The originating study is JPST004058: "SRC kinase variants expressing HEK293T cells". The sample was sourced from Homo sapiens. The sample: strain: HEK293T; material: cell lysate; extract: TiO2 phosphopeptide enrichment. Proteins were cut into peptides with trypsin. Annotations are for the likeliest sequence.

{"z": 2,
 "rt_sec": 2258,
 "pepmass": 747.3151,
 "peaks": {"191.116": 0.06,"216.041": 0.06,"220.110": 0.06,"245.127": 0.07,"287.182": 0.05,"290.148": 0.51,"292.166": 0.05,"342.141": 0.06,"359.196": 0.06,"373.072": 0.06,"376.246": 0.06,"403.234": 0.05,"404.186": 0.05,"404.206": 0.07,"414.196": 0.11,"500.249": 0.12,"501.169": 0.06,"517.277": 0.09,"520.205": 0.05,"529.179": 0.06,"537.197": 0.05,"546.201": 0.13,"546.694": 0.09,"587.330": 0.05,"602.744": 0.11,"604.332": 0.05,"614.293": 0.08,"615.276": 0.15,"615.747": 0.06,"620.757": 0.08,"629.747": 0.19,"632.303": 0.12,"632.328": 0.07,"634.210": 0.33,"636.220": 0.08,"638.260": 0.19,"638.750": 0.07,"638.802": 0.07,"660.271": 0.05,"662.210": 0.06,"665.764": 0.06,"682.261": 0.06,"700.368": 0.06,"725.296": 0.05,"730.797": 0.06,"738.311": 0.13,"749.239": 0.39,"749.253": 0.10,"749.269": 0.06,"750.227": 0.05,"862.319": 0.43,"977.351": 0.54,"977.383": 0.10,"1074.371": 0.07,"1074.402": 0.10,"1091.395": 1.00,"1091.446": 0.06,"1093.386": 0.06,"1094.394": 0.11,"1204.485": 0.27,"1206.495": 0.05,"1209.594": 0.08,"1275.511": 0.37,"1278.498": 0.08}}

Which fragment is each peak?
634.210 -> y4; 749.239 -> y5; 862.319 -> y6; 977.351 -> y7; 1091.395 -> y8; 546.201 -> y8++; 1204.485 -> y9; 602.744 -> y9++; 1275.511 -> y10; 638.260 -> y10++; 290.148 -> b3; 403.234 -> b4; 517.277 -> b5; 632.303 -> b6; 501.169 -> y3-H2O; 1074.371 -> y8-NH3; 537.197 -> y8-H2O++; 629.747 -> y10-NH3++; 500.249 -> b5-NH3; 614.293 -> b6-H2O; 615.276 -> b6-NH3; 191.116 -> a2; 738.311 -> parent-H2O++; 414.196 -> ALND internal; 216.041 -> immonium Y(ph)

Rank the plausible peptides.
AFALNDLDDY(+79.97)EK 99%

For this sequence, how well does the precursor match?
m/z calculated: 747.3134. Resulting error: +2.2 ppm.

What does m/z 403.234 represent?
m/z 403.234 is identified as b4, representing the first 4 residues (AFAL), charge 1+.